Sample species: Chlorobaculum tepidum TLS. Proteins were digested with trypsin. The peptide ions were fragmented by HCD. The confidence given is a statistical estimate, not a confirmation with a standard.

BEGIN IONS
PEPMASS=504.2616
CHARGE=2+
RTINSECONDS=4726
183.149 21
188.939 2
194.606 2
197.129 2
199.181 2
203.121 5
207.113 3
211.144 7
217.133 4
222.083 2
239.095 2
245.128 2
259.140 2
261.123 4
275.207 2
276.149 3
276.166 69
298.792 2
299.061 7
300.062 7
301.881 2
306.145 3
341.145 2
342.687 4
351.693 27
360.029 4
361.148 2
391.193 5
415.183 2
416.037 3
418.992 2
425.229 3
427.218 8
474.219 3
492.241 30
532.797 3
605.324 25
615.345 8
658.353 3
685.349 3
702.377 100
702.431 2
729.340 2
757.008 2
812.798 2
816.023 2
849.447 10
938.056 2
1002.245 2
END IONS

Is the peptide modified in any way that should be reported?
Negative.

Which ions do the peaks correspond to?
y2 at 276.166, y3 at 391.193, y4 at 492.241, y5 at 605.324, y6 at 702.377, y6^2 at 351.693, y7 at 849.447, y7^2 at 425.229, b3 at 306.145, y2-NH3 at 259.140, y6-NH3 at 685.349, y6-H2O^2 at 342.687, int PI-CO at 183.149, int PI at 211.144, int FP-CO at 217.133, int FP at 245.128, int PITD at 427.218

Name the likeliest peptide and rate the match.
* SAFPITDTR | 0.99